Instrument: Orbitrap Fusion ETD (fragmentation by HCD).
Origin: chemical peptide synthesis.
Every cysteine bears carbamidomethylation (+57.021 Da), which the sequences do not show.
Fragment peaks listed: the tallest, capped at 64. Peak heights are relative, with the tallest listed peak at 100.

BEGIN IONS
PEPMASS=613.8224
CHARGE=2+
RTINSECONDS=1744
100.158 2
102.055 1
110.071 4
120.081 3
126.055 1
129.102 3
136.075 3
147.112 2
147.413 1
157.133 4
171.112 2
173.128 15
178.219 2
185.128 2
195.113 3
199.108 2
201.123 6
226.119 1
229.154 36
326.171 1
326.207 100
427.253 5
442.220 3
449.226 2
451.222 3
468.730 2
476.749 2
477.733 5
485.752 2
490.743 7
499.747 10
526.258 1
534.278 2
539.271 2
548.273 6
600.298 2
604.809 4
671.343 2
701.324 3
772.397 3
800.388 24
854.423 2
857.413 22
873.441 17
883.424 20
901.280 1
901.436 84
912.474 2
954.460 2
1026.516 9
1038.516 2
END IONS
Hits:
* SLNERAETPPL: high
Formula: C52H87N15O19
Error: -0.0 ppm
Intensity explained: 81%
Bonds covered: 7 of 10
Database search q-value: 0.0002
Peptide ends: one end was not made by the enzyme
Interpreted peaks: 229.154 is y2, 326.207 is y3, 427.253 is y4, 912.474 is y8, 1026.516 is y9, 201.123 is b2, 671.343 is b6, 800.388 is b7, 901.436 is b8, 451.222 is b8++, 499.747 is b9++, 548.273 is b10++, 883.424 is b8-H2O, 442.220 is b8-H2O++, 490.743 is b9-H2O++, 539.271 is b10-H2O++, 173.128 is a2, 772.397 is a7, 873.441 is a8, 171.112 is internal TP-CO, 195.113 is internal PP, 199.108 is internal TP, 102.055 is E immonium